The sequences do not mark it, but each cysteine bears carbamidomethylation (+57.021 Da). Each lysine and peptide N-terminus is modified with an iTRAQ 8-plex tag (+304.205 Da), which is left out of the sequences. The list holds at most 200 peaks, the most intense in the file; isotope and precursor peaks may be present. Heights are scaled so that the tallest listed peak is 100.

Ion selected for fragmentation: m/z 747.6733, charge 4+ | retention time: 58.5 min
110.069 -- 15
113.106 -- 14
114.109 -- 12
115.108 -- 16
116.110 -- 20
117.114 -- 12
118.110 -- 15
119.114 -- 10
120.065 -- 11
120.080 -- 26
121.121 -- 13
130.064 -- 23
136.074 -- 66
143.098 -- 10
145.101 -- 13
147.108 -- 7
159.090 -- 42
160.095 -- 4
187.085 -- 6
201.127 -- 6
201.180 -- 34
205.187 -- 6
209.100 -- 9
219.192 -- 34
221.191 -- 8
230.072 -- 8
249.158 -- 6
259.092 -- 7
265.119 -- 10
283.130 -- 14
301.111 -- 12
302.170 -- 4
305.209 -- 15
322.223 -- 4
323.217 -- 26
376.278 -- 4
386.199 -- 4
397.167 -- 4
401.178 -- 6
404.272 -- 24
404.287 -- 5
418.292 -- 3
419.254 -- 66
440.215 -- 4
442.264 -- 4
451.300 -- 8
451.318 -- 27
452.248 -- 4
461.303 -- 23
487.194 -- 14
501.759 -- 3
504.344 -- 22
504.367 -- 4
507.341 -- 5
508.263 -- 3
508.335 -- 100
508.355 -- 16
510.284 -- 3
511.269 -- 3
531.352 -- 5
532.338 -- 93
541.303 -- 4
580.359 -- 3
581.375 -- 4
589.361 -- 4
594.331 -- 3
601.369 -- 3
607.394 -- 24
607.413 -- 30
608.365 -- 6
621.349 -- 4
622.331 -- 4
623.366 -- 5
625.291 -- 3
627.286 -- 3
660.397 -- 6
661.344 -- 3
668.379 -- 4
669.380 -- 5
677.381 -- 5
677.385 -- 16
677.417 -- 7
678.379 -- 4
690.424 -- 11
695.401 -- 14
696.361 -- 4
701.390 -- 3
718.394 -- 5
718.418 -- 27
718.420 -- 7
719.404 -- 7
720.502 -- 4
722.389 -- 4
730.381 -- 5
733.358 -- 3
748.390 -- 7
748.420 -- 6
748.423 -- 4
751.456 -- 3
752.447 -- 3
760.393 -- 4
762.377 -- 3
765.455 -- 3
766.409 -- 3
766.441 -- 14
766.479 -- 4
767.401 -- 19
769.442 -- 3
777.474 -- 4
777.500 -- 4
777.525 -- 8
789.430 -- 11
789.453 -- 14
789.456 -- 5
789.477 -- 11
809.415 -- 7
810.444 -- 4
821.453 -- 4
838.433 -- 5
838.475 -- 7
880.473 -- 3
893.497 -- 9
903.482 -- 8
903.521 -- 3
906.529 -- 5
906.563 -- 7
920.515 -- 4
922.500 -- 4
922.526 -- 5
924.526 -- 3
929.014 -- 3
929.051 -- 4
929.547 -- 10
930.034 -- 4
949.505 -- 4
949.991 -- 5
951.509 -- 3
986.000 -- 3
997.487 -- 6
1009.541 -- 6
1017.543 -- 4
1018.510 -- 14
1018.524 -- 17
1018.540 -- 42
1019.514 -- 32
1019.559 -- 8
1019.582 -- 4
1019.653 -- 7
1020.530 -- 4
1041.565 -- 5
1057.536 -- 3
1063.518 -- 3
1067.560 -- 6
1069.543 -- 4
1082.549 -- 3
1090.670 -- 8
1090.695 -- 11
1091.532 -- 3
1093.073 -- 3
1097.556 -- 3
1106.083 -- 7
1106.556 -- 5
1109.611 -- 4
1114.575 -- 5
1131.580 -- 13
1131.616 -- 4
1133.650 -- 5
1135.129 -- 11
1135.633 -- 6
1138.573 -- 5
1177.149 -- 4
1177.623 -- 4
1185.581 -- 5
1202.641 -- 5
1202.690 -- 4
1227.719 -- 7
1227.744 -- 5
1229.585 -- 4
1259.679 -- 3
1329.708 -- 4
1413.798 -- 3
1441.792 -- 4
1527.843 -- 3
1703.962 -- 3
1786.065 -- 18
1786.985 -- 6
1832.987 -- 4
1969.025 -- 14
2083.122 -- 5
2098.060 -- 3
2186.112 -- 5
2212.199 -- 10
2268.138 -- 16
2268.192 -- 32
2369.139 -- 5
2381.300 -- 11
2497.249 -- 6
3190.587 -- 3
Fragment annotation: 508.34 (y2); 532.34 (b2); 419.25 (b1); 159.09 (W immonium); 2268.19 (b19); 607.41 (y3); 718.42 (b3); 451.32 (y1); 504.34 (a2); 116.11 (tag reporter); 1786.07 (y15); 1018.52 (b6); 115.11 (tag reporter); 110.07 (H immonium); 118.11 (tag reporter); 1969.03 (b16); 487.19 (int. WAND); 113.11 (tag reporter); 121.12 (tag reporter); 114.11 (tag reporter); 117.11 (tag reporter); 690.42 (a3); 2381.30 (b20); 119.11 (tag reporter); 777.53 (y5); 1090.67 (y8); 903.48 (b5); 1106.08 (b18^2); 1019.65 (y7); 906.56 (y6); 1227.72 (y9); 1041.57 (b17^2); 789.46 (b4); 1202.64 (b8); 1114.58 (b7-NH3); 160.10 (W immonium iso1); 920.52 (y16-NH3^2); 302.17 (int. LST); 720.50 (y4); 929.05 (y16^2); 1441.79 (b11-H2O); 949.51 (b15^2); 1131.62 (b7); 1259.68 (b9); 1097.56 (b18-NH3^2); 701.39 (b3-NH3)
Top candidate: NIWANDLAGSLSTLHALEGIVGK, 99%
Molecular formula: C120[13C]14H219N35[15N]2O39; Theoretical neutral mass: 2986.6701 Da; Cleavages seen: 18 of 22; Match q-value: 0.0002

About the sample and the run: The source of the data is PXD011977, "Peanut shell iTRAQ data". Sample origin: Arachis hypogaea. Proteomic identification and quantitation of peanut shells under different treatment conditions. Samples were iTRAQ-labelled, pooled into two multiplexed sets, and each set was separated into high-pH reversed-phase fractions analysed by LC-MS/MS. Sample details: run type: fraction series; material: shell; extract: high-pH reversed-phase peptide fraction; itraq channels: mixed treatment conditions. Proteolytic enzyme: trypsin. Acquisition instrument: TripleTOF 5600.